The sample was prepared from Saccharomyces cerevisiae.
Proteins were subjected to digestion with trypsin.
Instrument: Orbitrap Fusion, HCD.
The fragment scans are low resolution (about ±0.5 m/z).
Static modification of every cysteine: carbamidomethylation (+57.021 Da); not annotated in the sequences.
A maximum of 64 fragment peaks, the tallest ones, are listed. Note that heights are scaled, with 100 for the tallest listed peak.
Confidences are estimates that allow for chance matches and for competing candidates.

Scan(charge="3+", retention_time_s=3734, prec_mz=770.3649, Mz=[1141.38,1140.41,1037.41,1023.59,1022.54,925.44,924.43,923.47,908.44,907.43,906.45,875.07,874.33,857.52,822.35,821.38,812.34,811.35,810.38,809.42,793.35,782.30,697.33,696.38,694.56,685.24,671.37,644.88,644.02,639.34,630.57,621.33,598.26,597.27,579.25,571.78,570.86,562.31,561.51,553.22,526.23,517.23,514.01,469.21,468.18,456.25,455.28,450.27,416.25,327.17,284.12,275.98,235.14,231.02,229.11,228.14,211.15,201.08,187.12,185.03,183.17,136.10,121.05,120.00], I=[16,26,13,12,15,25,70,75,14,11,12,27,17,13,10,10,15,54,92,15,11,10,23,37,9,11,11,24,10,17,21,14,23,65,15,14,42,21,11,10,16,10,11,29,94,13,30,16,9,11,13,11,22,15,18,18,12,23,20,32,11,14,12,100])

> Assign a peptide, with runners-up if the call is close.
DDQGK[Label:13C(6)15N(2)]DQETDFVLNVEPWR[Label:13C(6)15N(4)] (99%)

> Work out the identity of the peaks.
185.03 [y1], 468.18 [y3], 597.27 [y4], 696.38 [y5], 810.38 [y6], 923.47 [y7], 1022.54 [y8], 231.02 [b2], 416.25 [b4], 1140.41 [b10], 570.86 [b10^2], 450.27 [y3-H2O], 579.25 [y4-H2O], 793.35 [y6-NH3], 906.45 [y7-NH3], 120.00 [imm F], 469.21 [y3 iso1], 598.26 [y4 iso1], 811.35 [y6 iso1], 1023.59 [y8 iso1], 1141.38 [b10 iso1]

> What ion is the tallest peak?
For m/z 120.00, the assignment is imm F: the immonium ion of phenylalanine.